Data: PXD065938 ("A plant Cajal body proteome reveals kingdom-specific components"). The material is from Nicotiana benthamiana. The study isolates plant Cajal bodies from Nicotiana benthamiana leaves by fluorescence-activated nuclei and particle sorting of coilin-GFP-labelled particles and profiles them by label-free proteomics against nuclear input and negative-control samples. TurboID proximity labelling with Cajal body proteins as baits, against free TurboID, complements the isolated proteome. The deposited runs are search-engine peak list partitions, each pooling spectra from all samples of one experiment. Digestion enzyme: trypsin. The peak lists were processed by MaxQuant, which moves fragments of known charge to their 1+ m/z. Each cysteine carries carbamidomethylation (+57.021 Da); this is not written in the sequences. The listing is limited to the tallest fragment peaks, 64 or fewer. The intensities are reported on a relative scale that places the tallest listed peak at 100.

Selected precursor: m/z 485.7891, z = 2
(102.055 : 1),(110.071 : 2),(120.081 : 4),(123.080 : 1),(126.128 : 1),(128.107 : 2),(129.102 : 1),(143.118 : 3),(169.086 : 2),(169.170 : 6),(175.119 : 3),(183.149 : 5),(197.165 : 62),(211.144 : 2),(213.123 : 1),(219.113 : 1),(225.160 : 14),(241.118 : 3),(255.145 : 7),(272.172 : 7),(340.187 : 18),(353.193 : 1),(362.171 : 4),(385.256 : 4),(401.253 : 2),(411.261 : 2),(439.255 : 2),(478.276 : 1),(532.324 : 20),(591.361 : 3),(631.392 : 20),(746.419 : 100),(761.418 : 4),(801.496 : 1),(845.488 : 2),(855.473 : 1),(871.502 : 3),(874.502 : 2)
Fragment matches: y1 175.119, y2 272.172, y3 385.256, y4 532.324, y5 631.392, y6 746.419, y7 845.488, b2 225.160, b3 340.187, b4 439.255, y2-NH3 255.145, a2 197.165, a4 411.261, int IP-CO 183.149, int IP 211.144, int DVF 362.171, imm. F 120.081
Sequence: [+26.0157]-VVDVFIPR
Conf.: probable, 85%
Precursor error: -1.1 ppm
Intensity explained: 86%
Backbone bonds with an ion: 7 of 7
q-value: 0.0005
Precursor neutral mass: 969.564 Da